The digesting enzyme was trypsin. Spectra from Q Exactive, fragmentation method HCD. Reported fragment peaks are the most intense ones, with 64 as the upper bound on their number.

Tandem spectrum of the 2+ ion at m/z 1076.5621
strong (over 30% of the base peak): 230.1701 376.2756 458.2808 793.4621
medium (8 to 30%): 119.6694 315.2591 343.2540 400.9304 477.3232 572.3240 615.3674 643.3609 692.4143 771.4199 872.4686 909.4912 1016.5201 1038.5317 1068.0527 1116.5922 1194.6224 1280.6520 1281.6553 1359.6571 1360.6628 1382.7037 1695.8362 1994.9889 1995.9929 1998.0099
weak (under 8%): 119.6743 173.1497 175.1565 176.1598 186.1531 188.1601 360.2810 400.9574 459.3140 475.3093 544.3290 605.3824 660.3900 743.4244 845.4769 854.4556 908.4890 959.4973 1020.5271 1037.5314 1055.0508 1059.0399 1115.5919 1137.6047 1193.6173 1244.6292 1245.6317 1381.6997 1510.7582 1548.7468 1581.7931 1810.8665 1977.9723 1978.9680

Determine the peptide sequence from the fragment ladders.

The 2+ precursor at m/z 1076.5621 corresponds to a neutral mass of 2151.110 Da.

The y ions, taken from the C-terminus, build up from water plus a proton (19.018):
y1 376.2756: +357.2578 = K(+229.16)
y2 477.3232: +101.0476 = T
y3 605.3824: +128.0592 = Q
y4 692.4143: +87.0319 = S
y5 793.4621: +101.0478 = T
y6 908.4890: +115.0269 = D
y7 1037.5314: +129.0424 = E
y ion 1193.6173: +156.0859 = possibly R, or G + V (order not shown)
y ion 1280.6520: +87.0347 = S
y ion 1381.6997: +101.0477 = T
MH+ exceeds the last y ion by 770.42, corresponding to an unread stretch

Beginning at a proton (1.007), read the b ions from the N-terminus:
b1 343.2540: +342.2467 = L/I with the terminal +229.16
b2 458.2808: +115.0268 = D
b3 572.3240: +114.0432 = N
b4 643.3609: +71.0369 = A
b5 771.4199: +128.0590 = Q
b6 872.4686: +101.0487 = T
b7 959.4973: +87.0287 = S
b8 1016.5201: +57.0228 = G
b9 1115.5919: +99.0718 = V
b10 1244.6292: +129.0373 = E
b11 1359.6571: +115.0279 = D

Answer: the peptide is (tmt)-LDNAQTSGVEDTSQTK(tmt), with calculated mass 2151.106 Da. The ladders do not distinguish L from I.

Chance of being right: 99%
Fragment ions: 376.2756 (y1); 477.3232 (y2); 605.3824 (y3); 692.4143 (y4); 793.4621 (y5); 908.4890 (y6); 1037.5314 (y7); 1193.6173 (y9); 1280.6520 (y10); 1381.6997 (y11); 343.2540 (b1); 458.2808 (b2); 572.3240 (b3); 643.3609 (b4); 771.4199 (b5); 872.4686 (b6); 959.4973 (b7); 1016.5201 (b8); 1115.5919 (b9); 1244.6292 (b10); 1359.6571 (b11); 459.3140 (y2-H2O); 854.4556 (b6-H2O); 315.2591 (a1); 544.3290 (a3); 615.3674 (a4); 743.4244 (a5); 1068.0527 (precursor-NH3 2+); 230.1701 (intact tag); 1038.5317 (y7 isotope); 1116.5922 (b9 isotope); 1194.6224 (y9 isotope); 1281.6553 (y10 isotope); 1360.6628 (b11 isotope)